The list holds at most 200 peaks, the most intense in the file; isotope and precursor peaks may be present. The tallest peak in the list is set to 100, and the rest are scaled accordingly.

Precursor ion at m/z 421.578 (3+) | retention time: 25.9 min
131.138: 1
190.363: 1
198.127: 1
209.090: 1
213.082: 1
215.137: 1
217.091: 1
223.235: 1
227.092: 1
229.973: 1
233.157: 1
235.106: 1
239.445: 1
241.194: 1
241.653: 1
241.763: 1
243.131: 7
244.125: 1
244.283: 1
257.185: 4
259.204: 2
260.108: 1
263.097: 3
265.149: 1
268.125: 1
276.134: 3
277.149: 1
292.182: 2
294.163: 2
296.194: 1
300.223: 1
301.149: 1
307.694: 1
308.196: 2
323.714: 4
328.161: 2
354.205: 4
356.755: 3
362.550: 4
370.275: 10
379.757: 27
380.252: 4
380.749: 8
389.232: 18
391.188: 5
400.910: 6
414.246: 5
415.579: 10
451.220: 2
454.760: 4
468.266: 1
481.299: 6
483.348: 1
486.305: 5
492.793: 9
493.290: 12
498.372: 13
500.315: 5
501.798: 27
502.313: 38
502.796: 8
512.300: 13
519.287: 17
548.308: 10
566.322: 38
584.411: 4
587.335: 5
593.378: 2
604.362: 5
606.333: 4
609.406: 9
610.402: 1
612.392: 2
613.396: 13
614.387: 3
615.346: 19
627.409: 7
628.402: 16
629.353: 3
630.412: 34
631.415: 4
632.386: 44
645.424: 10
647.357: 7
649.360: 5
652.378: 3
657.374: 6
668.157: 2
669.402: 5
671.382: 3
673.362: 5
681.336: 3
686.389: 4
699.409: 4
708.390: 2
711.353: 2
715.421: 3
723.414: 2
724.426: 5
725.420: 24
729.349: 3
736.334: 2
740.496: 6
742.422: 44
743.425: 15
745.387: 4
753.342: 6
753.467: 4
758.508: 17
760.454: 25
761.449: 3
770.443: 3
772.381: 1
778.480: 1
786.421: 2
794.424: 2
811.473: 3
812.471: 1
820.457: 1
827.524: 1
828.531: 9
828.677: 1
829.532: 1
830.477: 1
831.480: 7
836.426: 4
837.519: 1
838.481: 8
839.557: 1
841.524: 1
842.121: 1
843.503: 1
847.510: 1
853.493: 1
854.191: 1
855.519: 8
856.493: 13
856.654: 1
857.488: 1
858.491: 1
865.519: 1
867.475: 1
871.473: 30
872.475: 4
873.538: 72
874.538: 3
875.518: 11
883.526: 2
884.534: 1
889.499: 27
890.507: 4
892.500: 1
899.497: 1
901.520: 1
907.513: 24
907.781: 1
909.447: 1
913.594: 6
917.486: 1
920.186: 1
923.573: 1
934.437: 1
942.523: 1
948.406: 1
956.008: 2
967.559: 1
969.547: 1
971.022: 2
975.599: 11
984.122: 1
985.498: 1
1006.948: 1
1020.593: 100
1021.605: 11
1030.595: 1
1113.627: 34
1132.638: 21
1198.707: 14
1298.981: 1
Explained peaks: y3 +KEL at 389.23 | y4 +L at 502.31 | y5 +K at 630.41 | y6 +K at 758.51 | y6^2+ at 379.76 | y7 +D at 873.54 | y8 +F at 1020.59 | b2 +EL at 243.13 | b8^2+ at 501.80 | b9^2+ +E at 566.32 | y5-18 at 612.39 | y5-17 at 613.40 | y6-18 at 740.50 | y7-18 at 855.52 | b7-18 at 856.49 | b8-18^2+ at 492.79 | b8-17^2+ at 493.29 | b9-18 at 1113.63 | a2 at 215.14 | p-18^3+ at 415.58 | internal FD-28 at 235.11 | internal DK at 244.13 | internal FD at 263.10 | internal KKL at 370.28 | internal FDK at 391.19 | internal KKLK at 498.37 | internal FDKK at 519.29 | y6^2+ 13C at 380.25 | y5 13C at 631.42 | b7-18 13C at 857.49 | b7-18 13C2 at 858.49 | y7 13C at 874.54 | y8 13C at 1021.61
Top candidate: ELFDKKLKEL
Confidence in the match: almost certain, 99%
Mods: none
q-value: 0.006
Protein: Activating transcription factor 7-interacting protein 2 (ATF7IP2, Q5U623)
Location: 335-344
Taxon: Homo sapiens
Order not fixed by the main ion series: E1-L2

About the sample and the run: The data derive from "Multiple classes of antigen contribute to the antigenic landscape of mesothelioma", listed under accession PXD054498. Sample from Homo sapiens. Conditions of this sample: material: pleural effusion cells; clinical group: epithelioid malignant pleural mesothelioma; extract: HLA class I peptides (W6/32 immunoprecipitation). The peptides went into the measurement without being digested by a protease. Instrument | Bruker Daltonics timsTOF series.